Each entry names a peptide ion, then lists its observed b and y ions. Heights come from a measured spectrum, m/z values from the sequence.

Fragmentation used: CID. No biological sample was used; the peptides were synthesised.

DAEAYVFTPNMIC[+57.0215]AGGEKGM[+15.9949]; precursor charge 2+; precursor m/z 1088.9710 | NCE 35
316.114	1	b3
351.170	2	y3
387.151	4	b4
480.212	1	y4
535.227	1	y10 2+
537.234	2	y5
550.214	11	b5
592.249	1	y11 2+
594.255	8	y6
640.775	1	y12 2+
649.283	21	b6
665.292	7	y7
691.299	2	y13 2+
764.833	3	y14 2+
796.351	18	b7
814.367	3	y15 2+
825.323	28	y8
895.899	9	y16 2+
897.399	36	b8
931.418	7	y17 2+
938.407	11	y9
977.937	1	b18 2+
994.452	1	b9
995.939	3	y18 2+
1006.448	5	b19 2+
1031.458	13	y19 2+
1069.448	4	y10
1108.495	1	b10
1183.490	3	y11
1239.535	5	b11
1280.543	100	y12
1352.619	13	b12
1381.591	60	y13
1512.650	5	b13
1528.659	41	y14
1583.687	3	b14
1627.728	14	y15
1640.708	2	b15
1697.730	1	b16
1790.791	2	y16
1826.772	2	b17
1861.828	1	y17
1954.867	1	b18

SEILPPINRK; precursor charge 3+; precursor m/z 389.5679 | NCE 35
147.113	1	y1
152.111	1	y2 2+
209.132	1	y3 2+
217.082	17	b2
303.214	1	y2
314.200	2	y5 2+
330.166	4	b3
362.727	20	y6 2+
417.257	1	y3
419.269	23	y7 2+
443.250	1	b4
475.811	100	y8 2+
530.341	1	y4
540.303	3	b5
540.332	3	y9 2+
627.394	1	y5
637.356	1	b6
724.446	2	y6

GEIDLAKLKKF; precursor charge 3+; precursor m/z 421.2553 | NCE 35
166.086	1	y1
187.071	8	b2
211.642	1	y3 2+
268.184	1	y4 2+
294.181	1	y2
300.155	1	b3
332.231	1	y5 2+
364.203	1	b7 2+
367.750	1	y6 2+
415.182	1	b4
424.292	1	y7 2+
481.805	16	y8 2+
484.792	1	b9 2+
528.266	1	b5
535.360	1	y4
538.347	100	y9 2+
548.840	1	b10 2+
599.304	1	b6
602.869	1	y10 2+
663.455	1	y5
727.398	1	b7
734.492	1	y6
840.483	1	b8
847.576	1	y7
962.603	1	y8
968.578	1	b9

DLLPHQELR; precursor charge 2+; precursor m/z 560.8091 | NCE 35
175.119	1	y1
229.118	23	b2
288.203	15	y2
341.685	27	y5 2+
342.202	27	b3
390.212	100	y6 2+
417.211	3	b7 2+
417.246	3	y3
439.255	1	b4
446.754	22	y7 2+
473.753	1	b8 2+
503.296	11	y8 2+
545.304	11	y4
576.314	2	b5
682.363	6	y5
704.373	2	b6
779.416	99	y6
833.415	11	b7
892.500	5	y7
946.499	2	b8

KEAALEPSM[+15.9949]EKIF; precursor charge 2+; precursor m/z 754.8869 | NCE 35
258.145	3	b2
279.170	3	y2
329.182	2	b3
370.203	1	b7 2+
400.219	3	b4
407.265	3	y3
434.218	1	y7 2+
487.237	1	b9 2+
513.303	14	b5
536.308	2	y4
551.758	1	b10 2+
555.281	1	y9 2+
615.805	12	b11 2+
626.318	4	y11 2+
642.346	44	b6
672.347	100	b12 2+
683.343	1	y5
690.839	3	y12 2+
739.398	1	b7
770.375	1	y6
826.430	2	b8
867.428	42	y7
973.466	5	b9
996.471	9	y8
1102.509	13	b10
1109.555	5	y9
1180.592	4	y10
1230.604	8	b11
1251.629	7	y11
1343.688	1	b12
1380.672	5	y12

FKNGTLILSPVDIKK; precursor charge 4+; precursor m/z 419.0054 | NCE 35
130.102	6	y3 3+
138.108	1	y2 2+
147.113	10	y1
168.444	2	y4 3+
194.650	4	y3 2+
195.610	3	b3 2+
201.467	6	y5 3+
224.121	1	b4 2+
233.818	1	y6 3+
252.163	4	y4 2+
262.829	6	y7 3+
274.645	11	b5 2+
276.171	8	b2
300.524	12	y8 3+
331.187	15	b6 2+
338.218	22	y9 3+
350.224	21	y6 2+
375.913	29	y10 3+
387.729	37	b7 2+
388.292	37	y3
390.214	15	b3
393.740	47	y7 2+
444.271	4	b8 2+
447.235	2	b4
450.282	100	y8 2+
466.617	7	y13 3+
487.787	7	b9 2+
503.319	11	y4
506.824	72	y9 2+
509.315	12	y14 3+
509.636	12	b14 3+
536.313	25	b10 2+
548.283	7	b5
563.366	30	y10 2+
585.848	4	b11 2+
602.387	3	y5
613.890	2	y11 2+
642.400	1	y12 2+
643.361	5	b12 2+
661.367	14	b6
699.422	6	y13 2+
699.440	6	y6
699.903	6	b13 2+
763.469	1	y14 2+
763.951	1	b14 2+
774.451	3	b7
786.472	3	y7
899.556	1	y8
974.567	1	b9

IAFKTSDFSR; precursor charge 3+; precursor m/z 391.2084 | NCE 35
131.579	1	y2 2+
175.119	1	y1
185.128	10	b2
205.113	1	y3 2+
262.151	1	y2
262.627	1	y4 2+
281.173	1	b5 2+
324.689	1	b6 2+
332.197	1	b3
356.667	1	y6 2+
382.203	3	b7 2+
409.219	3	y3
420.714	3	y7 2+
455.737	15	b8 2+
460.292	1	b4
494.248	100	y8 2+
499.253	1	b9 2+
524.246	1	y4
529.767	68	y9 2+
561.340	1	b5
611.278	1	y5
648.372	1	b6
712.326	3	y6
763.398	1	b7
840.421	1	y7
910.467	1	b8

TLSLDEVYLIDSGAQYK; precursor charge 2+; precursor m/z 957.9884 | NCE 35
302.171	1	b3
310.176	6	y2
415.255	1	b4
438.235	6	y3
441.222	1	y8 2+
509.272	9	y4
530.282	3	b5
566.293	15	y5
579.295	1	y10 2+
653.325	32	y6
659.325	3	b6
693.351	1	y12 2+
758.393	11	b7
768.352	100	y7
807.406	1	y14 2+
850.923	4	y15 2+
881.436	64	y8
921.456	14	b8
994.520	53	y9
1034.540	17	b9
1147.625	27	b10
1157.584	81	y10
1256.652	17	y11
1262.651	11	b11
1349.683	9	b12
1385.695	9	y12
1406.705	4	b13
1477.742	8	b14
1500.722	12	y13
1605.801	10	b15
1613.806	1	y14
1700.838	4	y15
1768.864	5	b16